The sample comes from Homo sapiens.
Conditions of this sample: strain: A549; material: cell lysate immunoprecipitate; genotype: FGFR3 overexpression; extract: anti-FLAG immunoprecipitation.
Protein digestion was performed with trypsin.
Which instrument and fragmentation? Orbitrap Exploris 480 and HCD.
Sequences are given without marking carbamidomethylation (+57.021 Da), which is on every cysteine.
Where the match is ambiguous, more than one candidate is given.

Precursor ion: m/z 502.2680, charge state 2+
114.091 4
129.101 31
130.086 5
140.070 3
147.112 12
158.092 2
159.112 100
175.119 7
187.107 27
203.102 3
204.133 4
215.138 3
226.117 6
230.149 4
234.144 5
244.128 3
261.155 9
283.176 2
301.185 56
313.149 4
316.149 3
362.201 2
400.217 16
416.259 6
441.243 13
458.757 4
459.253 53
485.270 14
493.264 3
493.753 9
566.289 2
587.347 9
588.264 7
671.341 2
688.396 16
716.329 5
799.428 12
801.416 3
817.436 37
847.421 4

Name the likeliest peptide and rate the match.
SVETKPGASK [90%]

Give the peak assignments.
147.112 y1 +K, 234.144 y2 +S, 362.201 y4 +GA, 459.253 y5 +P, 587.347 y6 +K, 688.396 y7 +T, 817.436 y8 +E, 458.757 y9++ +V, 187.107 b2 +SV, 316.149 b3 +E, 129.101 y1-H2O, 130.086 y1-NH3, 441.243 y5-H2O, 799.428 y8-H2O, 400.217 y8-H2O++, 159.112 a2, 493.264 precursor-H2O++, 226.117 internal PGA, 230.149 internal TK, 283.176 internal KPG, 313.149 internal PGAS

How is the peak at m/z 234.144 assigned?
Ion y2 is the peak at m/z 234.144: the last 2 residues (SK), charge 1+.

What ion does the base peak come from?
You are looking at a2 at m/z 159.112, which corresponds to the first 2 residues (SV), charge 1+, minus CO.

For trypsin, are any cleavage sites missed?
Count: 0.